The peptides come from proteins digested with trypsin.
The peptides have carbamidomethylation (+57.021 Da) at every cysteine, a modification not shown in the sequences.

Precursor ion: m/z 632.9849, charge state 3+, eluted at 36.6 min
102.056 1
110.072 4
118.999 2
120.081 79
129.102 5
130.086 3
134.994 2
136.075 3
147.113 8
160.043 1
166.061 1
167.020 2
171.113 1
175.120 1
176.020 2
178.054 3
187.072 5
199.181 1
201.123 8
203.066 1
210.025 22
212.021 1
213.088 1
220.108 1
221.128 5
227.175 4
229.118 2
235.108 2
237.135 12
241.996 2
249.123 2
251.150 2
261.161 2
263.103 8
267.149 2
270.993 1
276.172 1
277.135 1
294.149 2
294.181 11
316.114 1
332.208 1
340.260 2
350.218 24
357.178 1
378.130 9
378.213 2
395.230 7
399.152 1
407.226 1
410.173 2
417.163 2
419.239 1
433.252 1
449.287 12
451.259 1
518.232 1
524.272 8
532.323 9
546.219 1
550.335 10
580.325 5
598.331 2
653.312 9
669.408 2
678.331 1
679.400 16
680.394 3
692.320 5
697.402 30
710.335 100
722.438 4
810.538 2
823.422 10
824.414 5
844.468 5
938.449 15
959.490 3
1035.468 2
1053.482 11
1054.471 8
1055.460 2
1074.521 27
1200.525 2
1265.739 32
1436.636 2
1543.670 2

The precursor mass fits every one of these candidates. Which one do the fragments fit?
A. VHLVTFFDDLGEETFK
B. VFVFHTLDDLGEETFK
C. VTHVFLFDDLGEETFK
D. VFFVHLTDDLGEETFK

Pick A, VHLVTFFDDLGEETFK.

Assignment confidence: secure, 99%
Peak labels: 102.056 (Imm-E), 110.072 (Imm-H), 120.081 (Imm-F), 129.102 (y1-H2O+), 130.086 (y1-NH3+), 147.113 (y1+), 171.113 (internal LG), 187.072 (internal GE), 201.123 (internal VT), 221.128 (internal TF-CO), 229.118 (internal DL), 235.108 (internal FD-CO), 237.135 (b2+), 249.123 (internal TF), 251.150 (internal HL), 263.103 (internal FD), 276.172 (y2-H2O+), 294.181 (y2+), 316.114 (internal GEE), 332.208 (b3-H2O+), 350.218 (b3+), 378.130 (internal FDD), 395.230 (y3+), 410.173 (internal FFD), 417.163 (internal GEET), 449.287 (b4+), 518.232 (y9-H2O++), 524.272 (y4+), 532.323 (b5-H2O+), 550.335 (b5+), 653.312 (y5+), 669.408 (a6+), 678.331 (b12-H2O++), 679.400 (b6-H2O+), 692.320 (y6-H2O+), 697.402 (b6+), 710.335 (y6+), 823.422 (y7+), 844.468 (b7+), 938.449 (y8+), 959.490 (b8+), 1035.468 (y9-H2O+), 1053.482 (y9+), 1074.521 (b9+), 1200.525 (y10+)